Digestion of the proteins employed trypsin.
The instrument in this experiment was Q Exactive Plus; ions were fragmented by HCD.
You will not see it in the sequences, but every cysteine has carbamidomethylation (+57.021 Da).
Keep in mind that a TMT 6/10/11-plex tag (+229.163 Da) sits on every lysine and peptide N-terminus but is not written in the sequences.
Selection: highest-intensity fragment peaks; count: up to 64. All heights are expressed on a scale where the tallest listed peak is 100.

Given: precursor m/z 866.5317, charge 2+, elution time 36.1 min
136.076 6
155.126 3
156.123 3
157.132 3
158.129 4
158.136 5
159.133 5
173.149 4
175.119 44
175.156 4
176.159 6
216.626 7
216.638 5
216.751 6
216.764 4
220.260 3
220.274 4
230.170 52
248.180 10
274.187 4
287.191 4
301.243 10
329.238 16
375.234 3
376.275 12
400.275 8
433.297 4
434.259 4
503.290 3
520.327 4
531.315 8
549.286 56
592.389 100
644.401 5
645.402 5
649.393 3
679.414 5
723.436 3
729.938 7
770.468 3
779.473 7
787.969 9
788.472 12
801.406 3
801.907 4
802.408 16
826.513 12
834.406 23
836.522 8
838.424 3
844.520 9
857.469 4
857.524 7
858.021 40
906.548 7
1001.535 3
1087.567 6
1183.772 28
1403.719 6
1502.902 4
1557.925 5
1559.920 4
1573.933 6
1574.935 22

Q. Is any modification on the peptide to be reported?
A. Nope.

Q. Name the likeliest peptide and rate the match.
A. GFDKPLLQTVR, probability 99%

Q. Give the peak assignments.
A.
m/z 592.389: y8++
m/z 549.286: b3
m/z 230.170: cleaved tag
m/z 175.119: y1
m/z 858.021: precursor-NH3++
m/z 1183.772: y8
m/z 826.513: y7
m/z 857.524: precursor-H2O++
m/z 906.548: b4
m/z 779.473: b10++
m/z 729.938: b9++
m/z 679.414: b8++
m/z 1557.925: b10
m/z 274.187: y2
m/z 287.191: b1
m/z 434.259: b2
m/z 503.290: y4
m/z 770.468: b10-H2O++
m/z 375.234: y3
m/z 723.436: y10++

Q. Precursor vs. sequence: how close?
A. The calculated value is m/z 866.5297, and the resulting error is +2.3 ppm.

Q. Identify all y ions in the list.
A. y1, y2, y3, y4, y7, y8 and y10.

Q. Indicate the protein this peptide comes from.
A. DNA-binding response regulator (DQK91_11650, A0A6P1ZIN5), residues 205 to 215.

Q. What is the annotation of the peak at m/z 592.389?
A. m/z 592.389 corresponds to y8++, i.e. the last 8 residues (KPLLQTVR), charge 2+.